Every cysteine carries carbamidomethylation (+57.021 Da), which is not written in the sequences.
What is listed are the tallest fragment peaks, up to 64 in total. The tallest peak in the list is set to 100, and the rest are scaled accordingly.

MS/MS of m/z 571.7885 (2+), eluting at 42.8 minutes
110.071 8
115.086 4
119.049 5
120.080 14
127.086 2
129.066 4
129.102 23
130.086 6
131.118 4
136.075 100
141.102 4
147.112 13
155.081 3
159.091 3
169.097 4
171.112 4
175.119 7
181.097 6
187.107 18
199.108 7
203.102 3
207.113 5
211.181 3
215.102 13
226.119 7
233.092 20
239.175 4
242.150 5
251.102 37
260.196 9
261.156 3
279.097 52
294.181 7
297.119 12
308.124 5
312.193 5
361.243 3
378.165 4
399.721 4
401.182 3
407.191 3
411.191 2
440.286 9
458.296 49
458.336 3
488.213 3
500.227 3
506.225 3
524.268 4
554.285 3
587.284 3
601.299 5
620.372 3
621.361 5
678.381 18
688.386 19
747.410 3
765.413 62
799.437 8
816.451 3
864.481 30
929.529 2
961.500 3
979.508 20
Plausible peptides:
- YDVSGYPTIK (prob. 0.99)
Mods: none
Molecular formula: C53H79N11O17
Calculated monoisotopic mass: 1141.5655 Da
Precursor mass error: -2.7 ppm
Intensity explained: 73%
Bond coverage: 9 of 9
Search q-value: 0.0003
What each peak is: [(136.08, "Y immonium"), (765.41, "y7"), (279.10, "b2"), (458.30, "y4"), (251.10, "a2"), (864.48, "y8"), (129.10, "y1-H2O"), (979.51, "y9"), (187.11, "int VS"), (678.38, "y6"), (215.10, "int DV"), (147.11, "y1"), (440.29, "y4-H2O"), (260.20, "y2"), (294.18, "int PTI-H2O"), (199.11, "int PT"), (181.10, "int PT-H2O"), (130.09, "y1-NH3"), (621.36, "y5"), (308.12, "int SGY"), (312.19, "int PTI"), (171.11, "int PT-CO"), (378.17, "b3"), (169.10, "int VS-H2O"), (361.24, "y3"), (407.19, "int VSGY"), (747.41, "y7-H2O"), (961.50, "y9-H2O")]

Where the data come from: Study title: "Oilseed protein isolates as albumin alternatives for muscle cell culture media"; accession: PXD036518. Sample conditions: organism: Brassica napus; material: rapeseed protein isolate; extract: alkaline extraction, acid precipitation, soluble at pH 7.2, ultrafiltration 3 kDa. Proteins were digested with trypsin. Measured on Orbitrap Exploris 480 (HCD).